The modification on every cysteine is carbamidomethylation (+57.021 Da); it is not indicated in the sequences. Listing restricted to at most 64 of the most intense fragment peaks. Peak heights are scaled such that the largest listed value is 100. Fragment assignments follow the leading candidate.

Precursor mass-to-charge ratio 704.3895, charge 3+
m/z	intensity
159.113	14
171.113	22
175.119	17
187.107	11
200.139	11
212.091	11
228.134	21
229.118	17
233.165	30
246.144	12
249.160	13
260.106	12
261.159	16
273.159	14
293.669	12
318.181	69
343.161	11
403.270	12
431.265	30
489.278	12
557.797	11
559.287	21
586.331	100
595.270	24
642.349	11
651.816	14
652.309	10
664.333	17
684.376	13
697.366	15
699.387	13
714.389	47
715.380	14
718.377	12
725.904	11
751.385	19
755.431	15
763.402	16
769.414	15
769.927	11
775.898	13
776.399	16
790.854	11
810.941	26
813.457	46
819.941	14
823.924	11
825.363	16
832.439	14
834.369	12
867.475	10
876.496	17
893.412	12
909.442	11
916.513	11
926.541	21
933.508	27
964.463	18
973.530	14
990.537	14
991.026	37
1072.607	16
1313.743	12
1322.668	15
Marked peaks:
  246.144 y2 +NL
  171.113 b2 +GL
  318.181 b3 +F
  431.265 b4 +I
  916.513 b8
  973.530 b9 +G
  1072.607 b10 +V
  1313.743 b12 +IQ
  725.904 b13++ +H
  769.414 b14++ +S
  819.941 b15++ +T
  876.496 b16++ +I
  933.508 b17++ +N
  990.537 b18++ +N
  228.134 y2-H2O
  229.118 y2-NH3
  343.161 y3-NH3
  909.442 y8-NH3
  718.377 y13-NH3++
  775.898 y14-NH3++
  832.439 y15-NH3++
  810.941 b15-H2O++
  867.475 b16-H2O++
  403.270 a4
  776.399 y14-NH3++ isotope
Putative peptide: GLFIIDKEGVIQHSTINNL
Est. probability: 99%
Calculated monoisotopic mass: 2110.1423 Da | Share of listed intensity explained: 38% | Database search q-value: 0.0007 | Observed mass: 2110.147 Da | Termini: one end was not made by the enzyme | Stretches of unproven order: G1-L2, I5-E8, I11-Q12

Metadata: The sample originates from Nicotiana benthamiana. Experimental condition: material: leaf; treatment: AZD-8055 (TOR inhibitor); dose: 10 µM. The digestion used trypsin. Setup: Q Exactive, HCD.